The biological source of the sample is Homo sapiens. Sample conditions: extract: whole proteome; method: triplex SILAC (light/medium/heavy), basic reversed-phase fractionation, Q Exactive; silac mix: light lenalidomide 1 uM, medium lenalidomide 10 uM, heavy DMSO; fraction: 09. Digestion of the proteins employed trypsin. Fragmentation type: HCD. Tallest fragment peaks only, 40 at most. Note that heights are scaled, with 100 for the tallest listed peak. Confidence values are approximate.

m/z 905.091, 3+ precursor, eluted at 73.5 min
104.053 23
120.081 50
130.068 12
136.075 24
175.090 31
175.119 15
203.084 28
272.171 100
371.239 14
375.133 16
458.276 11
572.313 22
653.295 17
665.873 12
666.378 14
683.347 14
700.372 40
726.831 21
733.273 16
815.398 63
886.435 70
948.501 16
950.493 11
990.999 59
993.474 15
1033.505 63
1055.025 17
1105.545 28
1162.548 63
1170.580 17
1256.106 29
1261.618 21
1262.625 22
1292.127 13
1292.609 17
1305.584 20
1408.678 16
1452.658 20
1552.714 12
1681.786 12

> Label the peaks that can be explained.
175.119: y1 | 272.171: y2 | 371.239: y3 | 458.276: y4 | 572.313: y5 | 700.372: y6 | 815.398: y7 | 886.435: y8 | 1033.505: y9 | 1162.548: y10 | 1261.618: y11 | 1408.678: y12 | 990.999: y17^2 | 1055.025: y18^2 | 1105.545: y19^2 | 1256.106: y22^2 | 203.084: b2 | 375.133: b4 | 733.273: b7 | 1305.584: b12 | 653.295: b12^2 | 1452.658: b13 | 726.831: b13^2 | 683.347: y6-17 | 175.090: a2 | 104.053: M immonium | 120.081: F immonium | 1262.625: y11 isotope

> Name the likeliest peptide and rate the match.
MAGDETQPTRFAFVEFADQNSVPR (prob. 99%)

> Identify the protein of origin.
Splicing regulatory glutamine/lysine-rich protein 1 (SREK1, Q8WXA9), residues 98 to 121.

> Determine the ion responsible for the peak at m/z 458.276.
Ion y4 is the peak at m/z 458.276: the last 4 residues (SVPR), charge 1+.

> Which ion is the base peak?
m/z 272.171 = y2; the last 2 residues (PR), charge 1+.

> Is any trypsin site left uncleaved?
1 missed: after R10.